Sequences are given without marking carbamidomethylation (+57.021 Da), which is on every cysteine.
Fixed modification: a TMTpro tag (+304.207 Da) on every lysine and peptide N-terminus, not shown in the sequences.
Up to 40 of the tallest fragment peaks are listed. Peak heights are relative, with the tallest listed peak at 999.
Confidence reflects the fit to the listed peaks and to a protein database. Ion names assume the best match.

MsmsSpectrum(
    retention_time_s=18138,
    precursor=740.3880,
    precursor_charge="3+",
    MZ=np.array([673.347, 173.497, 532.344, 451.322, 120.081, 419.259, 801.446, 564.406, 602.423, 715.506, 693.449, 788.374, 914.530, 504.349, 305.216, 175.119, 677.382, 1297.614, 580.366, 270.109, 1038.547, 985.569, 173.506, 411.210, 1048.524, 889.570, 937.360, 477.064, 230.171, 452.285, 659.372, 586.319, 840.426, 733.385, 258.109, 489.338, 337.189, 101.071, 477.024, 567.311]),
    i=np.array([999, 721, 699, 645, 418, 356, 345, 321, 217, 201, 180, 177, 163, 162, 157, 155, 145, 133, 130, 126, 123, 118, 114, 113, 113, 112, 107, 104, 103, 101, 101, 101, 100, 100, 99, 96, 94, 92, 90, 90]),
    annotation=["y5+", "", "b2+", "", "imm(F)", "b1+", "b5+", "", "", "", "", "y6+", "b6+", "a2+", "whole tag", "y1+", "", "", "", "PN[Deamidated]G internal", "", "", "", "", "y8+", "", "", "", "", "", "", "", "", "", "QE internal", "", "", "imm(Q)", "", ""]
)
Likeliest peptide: NIPN[Deamidated]GLQEFLDPLCQR
Confidence: 95%
Formula: C91[13C]7H156N24[15N]2O30S
Calculated mass: 2218.1377 Da
Mass error: +2.0 ppm
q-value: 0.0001
Source protein: Afadin (Afdn, Q9QZQ1)
Protein positions: 947-962
Order taken from the database: P3-G5, Q7-E8, F9-L10, P12-Q15

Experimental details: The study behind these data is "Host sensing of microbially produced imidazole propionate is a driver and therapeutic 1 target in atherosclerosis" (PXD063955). Sampled organism(s): Mus musculus. The peptides result from digestion with trypsin. The instrument was Orbitrap Fusion, and the fragmentation method was HCD.